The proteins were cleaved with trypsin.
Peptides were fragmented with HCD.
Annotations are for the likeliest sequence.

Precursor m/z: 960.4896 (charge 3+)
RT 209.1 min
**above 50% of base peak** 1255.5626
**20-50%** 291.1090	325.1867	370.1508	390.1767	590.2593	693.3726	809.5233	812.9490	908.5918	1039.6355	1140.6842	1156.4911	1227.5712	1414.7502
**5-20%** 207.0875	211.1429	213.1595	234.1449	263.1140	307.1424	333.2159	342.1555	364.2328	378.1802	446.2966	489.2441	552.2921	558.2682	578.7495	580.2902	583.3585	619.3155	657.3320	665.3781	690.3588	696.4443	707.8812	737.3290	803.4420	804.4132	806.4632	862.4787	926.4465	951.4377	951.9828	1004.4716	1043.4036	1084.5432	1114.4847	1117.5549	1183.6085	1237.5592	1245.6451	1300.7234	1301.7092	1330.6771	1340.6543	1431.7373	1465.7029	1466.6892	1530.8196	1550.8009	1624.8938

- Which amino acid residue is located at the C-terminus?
  Lysine, i.e. K.

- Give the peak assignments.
  234.14: y2 | 333.22: y3 | 446.30: y4 | 583.36: y5 | 696.44: y6 | 809.52: y7 | 908.59: y8 | 1039.64: y9 | 1140.68: y10 | 1300.72: y11 | 1414.75: y12 | 707.88: y12++ | 1624.89: y14 | 812.95: y14++ | 862.48: y15++ | 213.16: b2 | 926.45: b8 | 1156.49: b10 | 578.75: b10++ | 1255.56: b11 | 1465.70: b13 | 1237.56: b11-H2O | 1227.57: a11 | 211.14: internal PI | 325.19: internal PIN | 364.23: internal LLH

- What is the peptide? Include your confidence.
  VLTNMTHEDDVPINC[Carbamidomethyl]TMVLLHIVSK
Match probability: 99%

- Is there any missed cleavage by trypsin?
  Count: 0.

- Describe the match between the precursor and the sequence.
  m/z calculated: 960.4870. Resulting error: +2.7 ppm.